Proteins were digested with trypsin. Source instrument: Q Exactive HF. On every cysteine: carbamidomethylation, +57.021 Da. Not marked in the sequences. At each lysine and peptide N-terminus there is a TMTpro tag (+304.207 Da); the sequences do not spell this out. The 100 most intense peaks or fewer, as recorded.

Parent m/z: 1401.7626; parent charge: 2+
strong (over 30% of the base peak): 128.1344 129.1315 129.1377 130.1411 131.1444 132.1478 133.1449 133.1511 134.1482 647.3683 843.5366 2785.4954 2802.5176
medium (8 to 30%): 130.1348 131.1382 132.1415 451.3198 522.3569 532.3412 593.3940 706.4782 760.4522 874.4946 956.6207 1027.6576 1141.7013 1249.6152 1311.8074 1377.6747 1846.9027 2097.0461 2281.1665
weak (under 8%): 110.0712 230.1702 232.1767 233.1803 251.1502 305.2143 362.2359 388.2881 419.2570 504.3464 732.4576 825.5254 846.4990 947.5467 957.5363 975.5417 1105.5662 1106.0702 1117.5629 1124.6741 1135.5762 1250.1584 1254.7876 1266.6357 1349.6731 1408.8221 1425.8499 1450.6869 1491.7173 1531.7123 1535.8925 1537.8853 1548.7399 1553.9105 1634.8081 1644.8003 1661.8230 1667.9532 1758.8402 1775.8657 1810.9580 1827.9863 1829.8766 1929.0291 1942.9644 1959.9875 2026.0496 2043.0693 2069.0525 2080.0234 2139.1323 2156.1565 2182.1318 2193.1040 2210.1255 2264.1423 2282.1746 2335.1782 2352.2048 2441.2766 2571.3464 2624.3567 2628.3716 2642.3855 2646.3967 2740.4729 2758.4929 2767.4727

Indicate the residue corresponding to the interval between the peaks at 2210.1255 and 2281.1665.
A difference of 71.0410 is observed; it matches alanine (A), residue mass 71.0371.

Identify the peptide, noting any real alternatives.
{"GGIDINTCNQNGLNALHLAAK": "firm"}

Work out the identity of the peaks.
ion	m/z
imm. H	110.0712
reporter ion	128.1344
reporter ion	129.1315
reporter ion	129.1377
reporter ion	130.1348
reporter ion	130.1411
reporter ion	131.1382
reporter ion	131.1444
reporter ion	132.1415
reporter ion	132.1478
reporter ion	133.1449
reporter ion	133.1511
reporter ion	134.1482
int(LH)	251.1502
cleaved tag	305.2143
b1	362.2359
b2	419.2570
y1	451.3198
a3	504.3464
y2	522.3569
b3	532.3412
y3	593.3940
b4	647.3683
y4	706.4782
a5	732.4576
b5	760.4522
y5	843.5366
a6	846.4990
b6	874.4946
a7	947.5467
y6	956.6207
b7-H2O	957.5363
b7	975.5417
y7	1027.6576
b18^2	1105.5662
b18^2 isotope	1106.0702
b8-H2O	1117.5629
y8-NH3	1124.6741
b8	1135.5762
y8	1141.7013
b9	1249.6152
y9	1254.7876
y10	1311.8074
a10	1349.6731
b10	1377.6747
y11-NH3	1408.8221
y11	1425.8499
b11	1491.7173
b12-NH3	1531.7123
b12	1548.7399
y12	1553.9105
b13-NH3	1644.8003
b13	1661.8230
y13	1667.9532
b14-NH3	1758.8402
b14	1775.8657
y14-NH3	1810.9580
y14	1827.9863
b15-NH3	1829.8766
b15	1846.9027
y15	1929.0291
b16-NH3	1942.9644
b16	1959.9875
y16-NH3	2026.0496
y16	2043.0693
a17	2069.0525
b17-NH3	2080.0234
b17	2097.0461
y17-NH3	2139.1323
y17	2156.1565
a18	2182.1318
b18-NH3	2193.1040
b18	2210.1255
b19-NH3	2264.1423
b19	2281.1665
b19 isotope	2282.1746
b20-NH3	2335.1782
b20	2352.2048
y20	2441.2766
parent	2802.5176

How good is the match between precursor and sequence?
The theoretical m/z is 1401.7624, which gives an error of +0.1 ppm.

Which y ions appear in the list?
y1, y2, y3, y4, y5, y6, y7, y8, y9, y10, y11, y12, y13, y14, y15, y16, y17 and y20.

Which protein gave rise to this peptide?
Ankyrin (P97582), residues 18 to 38 (not unique: other genes encoding it, 1).